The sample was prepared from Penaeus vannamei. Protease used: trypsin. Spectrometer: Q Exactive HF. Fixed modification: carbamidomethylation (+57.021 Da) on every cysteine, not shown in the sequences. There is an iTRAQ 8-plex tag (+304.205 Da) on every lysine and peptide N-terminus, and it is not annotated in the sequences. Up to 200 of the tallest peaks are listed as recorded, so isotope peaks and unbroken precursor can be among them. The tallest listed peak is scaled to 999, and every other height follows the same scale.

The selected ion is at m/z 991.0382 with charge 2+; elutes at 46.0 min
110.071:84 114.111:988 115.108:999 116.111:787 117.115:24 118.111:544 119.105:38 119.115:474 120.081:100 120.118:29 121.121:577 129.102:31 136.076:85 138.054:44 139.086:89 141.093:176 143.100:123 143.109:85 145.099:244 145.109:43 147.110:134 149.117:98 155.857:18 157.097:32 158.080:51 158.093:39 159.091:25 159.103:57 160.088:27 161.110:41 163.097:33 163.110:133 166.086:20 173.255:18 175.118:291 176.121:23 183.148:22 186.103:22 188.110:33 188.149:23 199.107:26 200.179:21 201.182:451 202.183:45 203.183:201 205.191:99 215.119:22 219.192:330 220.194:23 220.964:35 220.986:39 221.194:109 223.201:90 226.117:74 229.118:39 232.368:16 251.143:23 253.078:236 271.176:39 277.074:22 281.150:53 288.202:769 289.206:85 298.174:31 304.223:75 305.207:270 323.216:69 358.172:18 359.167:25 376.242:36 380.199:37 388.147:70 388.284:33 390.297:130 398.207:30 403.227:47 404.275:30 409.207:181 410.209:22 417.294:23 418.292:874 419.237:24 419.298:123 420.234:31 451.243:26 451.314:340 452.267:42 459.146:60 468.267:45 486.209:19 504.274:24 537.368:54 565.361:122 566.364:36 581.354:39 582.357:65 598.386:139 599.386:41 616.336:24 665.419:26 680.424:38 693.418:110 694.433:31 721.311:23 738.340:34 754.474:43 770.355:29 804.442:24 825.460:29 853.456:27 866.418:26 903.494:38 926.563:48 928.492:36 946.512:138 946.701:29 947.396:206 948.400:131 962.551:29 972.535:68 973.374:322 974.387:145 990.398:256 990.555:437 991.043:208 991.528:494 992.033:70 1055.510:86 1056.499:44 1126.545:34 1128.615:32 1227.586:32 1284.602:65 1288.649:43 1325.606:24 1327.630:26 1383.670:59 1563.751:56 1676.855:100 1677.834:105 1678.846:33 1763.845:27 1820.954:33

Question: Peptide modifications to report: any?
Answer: Yep: deamidation on N6.

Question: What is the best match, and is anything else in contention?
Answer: LFQCSN[+0.9840]ATGVFK
Posterior probability: 0.98

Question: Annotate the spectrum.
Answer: tag reporter at 114.111, tag reporter at 115.108, tag reporter at 116.111, tag reporter at 117.115, tag reporter at 118.111, tag reporter at 119.105, tag reporter at 119.115, tag reporter at 120.118, tag reporter at 121.121, a1 at 390.297, b1 at 418.292, b1 iso1 at 419.298, y1 at 451.314, a2 at 537.368, b2 at 565.361, b2 iso1 at 566.364, y2-17 at 581.354, y2 at 598.386, y2 iso1 at 599.386, a3 at 665.419, y3-17 at 680.424, b3 at 693.418, y4 at 754.474, a4 at 825.460, b4 at 853.456, y6 at 926.563, b6 at 1055.510, b7 at 1126.545, y8 at 1128.615, b8 at 1227.586, b9 at 1284.602, y9 at 1288.649, b10 at 1383.670, y11 at 1563.751

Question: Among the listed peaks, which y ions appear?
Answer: y1, y2, y4, y6, y8, y9 and y11.

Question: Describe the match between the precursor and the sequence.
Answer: Theory gives m/z 991.0373; the error is then +0.9 ppm.

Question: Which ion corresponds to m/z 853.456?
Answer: mz=853.456; ion=b4; description=the first 4 residues (LFQC), charge 1+